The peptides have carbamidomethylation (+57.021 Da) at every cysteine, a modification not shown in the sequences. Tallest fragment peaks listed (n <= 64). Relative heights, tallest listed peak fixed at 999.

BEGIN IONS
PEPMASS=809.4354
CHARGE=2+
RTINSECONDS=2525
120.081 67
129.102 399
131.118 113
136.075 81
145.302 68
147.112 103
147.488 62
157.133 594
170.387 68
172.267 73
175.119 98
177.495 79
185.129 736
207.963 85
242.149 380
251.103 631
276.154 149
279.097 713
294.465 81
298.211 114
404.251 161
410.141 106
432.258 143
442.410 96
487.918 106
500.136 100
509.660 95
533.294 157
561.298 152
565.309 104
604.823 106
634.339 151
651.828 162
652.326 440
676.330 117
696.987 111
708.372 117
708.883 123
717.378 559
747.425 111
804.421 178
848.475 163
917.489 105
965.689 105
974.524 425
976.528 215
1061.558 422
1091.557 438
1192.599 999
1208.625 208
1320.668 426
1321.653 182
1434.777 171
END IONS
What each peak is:
| m/z | ion |
|---|---|
| 147.112 | y1 +K |
| 276.154 | y2 +E |
| 404.251 | y3 +K |
| 533.294 | y4 +E |
| 634.339 | y5 +T |
| 747.425 | y6 +L |
| 848.475 | y7 +T |
| 976.528 | y8 +Q |
| 1091.557 | y9 +D |
| 1192.599 | y10 +T |
| 1320.668 | y11 +Q |
| 717.378 | y12²⁺ +L |
| 185.129 | b2 +AI |
| 298.211 | b3 +L |
| 129.102 | y1-H2O |
| 651.828 | y11-H2O²⁺ |
| 652.326 | y11-NH3²⁺ |
| 708.372 | y12-H2O²⁺ |
| 157.133 | a2 |
| 242.149 | internal LQ |
Proposed peptide: AILQTDQTLTEKEK
Posterior probability: 99%
Molecular formula: C69H120N18O26
Share of listed intensity explained: 55%
Protein's organism: Homo sapiens
Neutral mass: 1616.856 Da

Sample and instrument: The biological source of the sample is Homo sapiens. The method of fragmentation was HCD.